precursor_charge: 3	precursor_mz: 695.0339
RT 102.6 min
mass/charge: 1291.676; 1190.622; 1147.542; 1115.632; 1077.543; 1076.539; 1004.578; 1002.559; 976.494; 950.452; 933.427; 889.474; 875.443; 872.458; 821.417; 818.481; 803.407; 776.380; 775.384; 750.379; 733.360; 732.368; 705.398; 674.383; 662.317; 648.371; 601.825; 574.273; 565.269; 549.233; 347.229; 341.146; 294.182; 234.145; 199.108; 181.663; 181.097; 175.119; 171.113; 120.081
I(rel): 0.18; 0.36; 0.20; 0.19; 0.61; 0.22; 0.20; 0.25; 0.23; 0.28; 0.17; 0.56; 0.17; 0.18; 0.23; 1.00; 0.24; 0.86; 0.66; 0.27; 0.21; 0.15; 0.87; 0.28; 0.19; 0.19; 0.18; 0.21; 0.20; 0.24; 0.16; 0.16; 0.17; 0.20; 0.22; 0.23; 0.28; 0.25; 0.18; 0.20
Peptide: NTYGTGNFLLLNTGETIVR [fairly high, 90%]
PTMs: none | Calculated monoisotopic mass: 2082.0746 Da | Bond coverage: 5 of 18 | Protein's organism: Mycobacterium tuberculosis | Residues the ladder does not order: N1-L9, N12-T13, G14-V18
Fragment ions: Imm-F 120.081 | y1+ 175.119 | y6+ 674.383 | y8+ 889.474 | y9+ 1002.559 | y10+ 1115.632
Likely also present: QPPQDLAAEQSVLGGMLLSK, charge 3, m/z 694.70; its peaks: y2+ 234.145 | y3+ 347.229 | y6+ 648.371 | y7+ 705.398 | b7+ 750.379 | y8+ 818.481 | b8+ 821.417 | b9+ 950.452 | y10+ 1004.578

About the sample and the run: The sample comes from Mycobacterium tuberculosis H37Rv. Peptides were produced with trypsin as the protease. Analysis was carried out on Orbitrap Eclipse.